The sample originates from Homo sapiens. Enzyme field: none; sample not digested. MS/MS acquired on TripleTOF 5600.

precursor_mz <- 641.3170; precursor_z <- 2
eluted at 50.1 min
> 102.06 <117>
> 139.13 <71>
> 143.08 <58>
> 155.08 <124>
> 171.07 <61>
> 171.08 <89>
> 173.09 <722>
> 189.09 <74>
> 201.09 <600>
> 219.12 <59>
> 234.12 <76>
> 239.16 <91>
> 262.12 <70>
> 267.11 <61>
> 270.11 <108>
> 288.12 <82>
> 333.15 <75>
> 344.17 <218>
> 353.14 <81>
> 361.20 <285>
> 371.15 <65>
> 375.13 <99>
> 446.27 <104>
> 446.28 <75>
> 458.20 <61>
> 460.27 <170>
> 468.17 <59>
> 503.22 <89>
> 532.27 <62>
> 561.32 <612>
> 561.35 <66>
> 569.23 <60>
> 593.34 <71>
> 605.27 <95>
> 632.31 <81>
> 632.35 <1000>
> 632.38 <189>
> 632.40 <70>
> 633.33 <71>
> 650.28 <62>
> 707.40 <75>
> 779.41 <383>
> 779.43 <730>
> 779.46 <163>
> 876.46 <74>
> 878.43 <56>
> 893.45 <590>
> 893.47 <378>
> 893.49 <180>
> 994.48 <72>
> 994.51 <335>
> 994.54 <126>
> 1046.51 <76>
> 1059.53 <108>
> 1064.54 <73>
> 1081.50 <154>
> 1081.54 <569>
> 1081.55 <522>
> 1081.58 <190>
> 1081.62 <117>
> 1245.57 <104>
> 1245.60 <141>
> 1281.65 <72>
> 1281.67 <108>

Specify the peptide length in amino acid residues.
11 amino acid residues.

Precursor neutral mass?
1280.619 Da, the result of (m/z minus 1.00728) times 2.

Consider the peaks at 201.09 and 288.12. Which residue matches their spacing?
Spacing 87.03 -> serine (S), residue mass 87.03.

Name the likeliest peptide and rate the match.
AESTNFATVRW [confident, 99%]

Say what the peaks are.
y2 +RW = 361.20; y3 +V = 460.27; y4 +T = 561.32; y5 +A = 632.35; y6 +F = 779.43; y7 +N = 893.47; y8 +T = 994.51; y9 +S = 1081.54; b2 +AE = 201.09; b3 +S = 288.12; b5 +TN = 503.22; b6 +F = 650.28; y2-NH3 = 344.17; y9-NH3 = 1064.54; y9-H2O++ = 532.27; b3-H2O = 270.11; b4-H2O = 371.15; b10-H2O = 1059.53; a2 = 173.09; precursor-H2O++ = 632.31; FA internal = 219.12; NF-CO internal = 234.12; NF internal = 262.12; NFA internal = 333.15; imm(E) = 102.06

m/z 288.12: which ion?
m/z 288.12 corresponds to b3, i.e. the first 3 residues (AES), charge 1+.